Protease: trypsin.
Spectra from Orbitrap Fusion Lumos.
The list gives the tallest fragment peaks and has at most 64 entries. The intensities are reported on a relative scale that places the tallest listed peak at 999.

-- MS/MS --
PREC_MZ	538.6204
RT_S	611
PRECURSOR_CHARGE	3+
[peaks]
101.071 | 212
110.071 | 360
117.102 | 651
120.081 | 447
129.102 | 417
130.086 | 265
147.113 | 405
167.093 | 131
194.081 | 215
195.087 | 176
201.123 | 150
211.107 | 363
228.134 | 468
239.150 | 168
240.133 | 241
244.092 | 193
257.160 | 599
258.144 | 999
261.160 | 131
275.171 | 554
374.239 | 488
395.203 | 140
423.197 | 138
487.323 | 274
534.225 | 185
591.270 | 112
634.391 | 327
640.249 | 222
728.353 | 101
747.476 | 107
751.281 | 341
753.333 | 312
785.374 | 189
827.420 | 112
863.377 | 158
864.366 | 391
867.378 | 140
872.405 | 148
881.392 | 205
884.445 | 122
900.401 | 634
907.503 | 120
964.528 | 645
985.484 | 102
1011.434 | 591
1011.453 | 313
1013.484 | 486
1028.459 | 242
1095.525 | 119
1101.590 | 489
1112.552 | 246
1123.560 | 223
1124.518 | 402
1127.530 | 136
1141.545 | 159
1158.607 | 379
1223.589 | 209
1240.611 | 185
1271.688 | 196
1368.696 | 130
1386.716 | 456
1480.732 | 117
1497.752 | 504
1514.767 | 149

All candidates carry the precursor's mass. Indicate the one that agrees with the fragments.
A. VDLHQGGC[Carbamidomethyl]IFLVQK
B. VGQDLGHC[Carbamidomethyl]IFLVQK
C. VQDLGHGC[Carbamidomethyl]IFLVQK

C (VQDLGHGC[Carbamidomethyl]IFLVQK). How many b and y ions match? 12 for A, 12 for B and 17 for C.

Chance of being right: 99%
Fragment matches: y1 147.113; y2 275.171; y3 374.239; y4 487.323; y5 634.391; y6 747.476; y7 907.503; y8 964.528; y9 1101.590; y10 1158.607; y11 1271.688; y12 1386.716; y13 1514.767; b2 228.134; b8 867.378; b10 1127.530; b11 1240.611; y1-H2O 129.102; y1-NH3 130.086; y2-H2O 257.160; y2-NH3 258.144; y12-H2O 1368.696; y13-NH3 1497.752; b2-NH3 211.107; b11-NH3 1223.589; internal GH-CO 167.093; internal GH 195.087; internal QD 244.092; internal IF 261.160; internal DLGH 423.197; immonium Q 101.071; immonium H 110.071; immonium F 120.081